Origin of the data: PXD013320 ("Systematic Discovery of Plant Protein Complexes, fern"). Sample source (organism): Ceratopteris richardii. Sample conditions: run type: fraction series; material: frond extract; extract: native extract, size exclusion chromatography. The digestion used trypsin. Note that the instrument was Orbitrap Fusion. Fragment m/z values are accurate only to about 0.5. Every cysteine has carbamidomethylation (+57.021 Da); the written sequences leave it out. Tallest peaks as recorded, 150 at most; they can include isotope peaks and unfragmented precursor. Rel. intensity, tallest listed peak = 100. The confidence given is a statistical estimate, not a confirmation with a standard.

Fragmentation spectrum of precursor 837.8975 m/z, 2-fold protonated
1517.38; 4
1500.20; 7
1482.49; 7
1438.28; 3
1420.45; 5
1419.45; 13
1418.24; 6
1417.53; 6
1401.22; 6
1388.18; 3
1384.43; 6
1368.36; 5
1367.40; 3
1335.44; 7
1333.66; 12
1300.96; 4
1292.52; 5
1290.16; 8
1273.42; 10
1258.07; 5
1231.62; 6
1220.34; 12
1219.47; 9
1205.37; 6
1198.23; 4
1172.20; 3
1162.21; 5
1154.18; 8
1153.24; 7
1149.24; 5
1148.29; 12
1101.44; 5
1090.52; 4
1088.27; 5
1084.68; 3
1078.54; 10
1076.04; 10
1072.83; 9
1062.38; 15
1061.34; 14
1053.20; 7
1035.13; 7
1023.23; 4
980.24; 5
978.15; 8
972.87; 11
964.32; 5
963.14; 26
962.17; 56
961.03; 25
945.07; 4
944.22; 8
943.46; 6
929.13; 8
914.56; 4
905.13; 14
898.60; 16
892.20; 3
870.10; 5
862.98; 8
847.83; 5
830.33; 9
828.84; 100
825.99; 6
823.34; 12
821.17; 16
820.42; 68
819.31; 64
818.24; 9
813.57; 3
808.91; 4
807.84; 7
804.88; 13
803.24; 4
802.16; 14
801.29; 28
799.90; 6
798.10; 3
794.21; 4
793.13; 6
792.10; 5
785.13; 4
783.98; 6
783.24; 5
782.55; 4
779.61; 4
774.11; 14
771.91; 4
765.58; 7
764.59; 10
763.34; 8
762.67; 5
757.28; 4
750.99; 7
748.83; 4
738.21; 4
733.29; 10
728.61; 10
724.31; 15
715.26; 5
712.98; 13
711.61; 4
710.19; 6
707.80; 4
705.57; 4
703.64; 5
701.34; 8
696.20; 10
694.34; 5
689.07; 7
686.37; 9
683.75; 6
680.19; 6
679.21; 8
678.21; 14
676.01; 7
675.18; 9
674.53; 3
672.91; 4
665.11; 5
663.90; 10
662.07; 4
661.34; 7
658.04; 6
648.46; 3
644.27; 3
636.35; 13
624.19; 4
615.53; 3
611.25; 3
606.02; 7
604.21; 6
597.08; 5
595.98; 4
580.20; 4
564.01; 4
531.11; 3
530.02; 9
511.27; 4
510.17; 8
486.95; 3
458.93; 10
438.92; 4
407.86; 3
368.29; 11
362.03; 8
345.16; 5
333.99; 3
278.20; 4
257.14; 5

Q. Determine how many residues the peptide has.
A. The peptide has 16 residues.

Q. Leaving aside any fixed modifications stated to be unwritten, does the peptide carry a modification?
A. No modifications to list.

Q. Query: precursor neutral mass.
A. 1673.780 Da, which is the difference m/z − 1.00728 multiplied by 2.

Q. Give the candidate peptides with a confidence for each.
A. QQQAASVGGNEMEAVR
Posterior probability: 0.99

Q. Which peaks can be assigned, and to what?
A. b4-NH3 438.92 | b5-NH3 510.17 | b5-NH3 13C 511.27 | b6-H2O 595.98 | b6-NH3 597.08 | b7-NH3 696.20 | b7 712.98 | parent-H2O++ 828.84 | y8 905.13 | y9-H2O 944.22 | y9-H2O 13C 945.07 | y9 962.17 | y9 13C 963.14 | b11-NH3 1053.20 | y10 1061.34 | y11 1148.29 | y11 13C 1149.24 | y12 1219.47 | y13-NH3 1273.42 | b14-NH3 1384.43 | b15-H2O 1482.49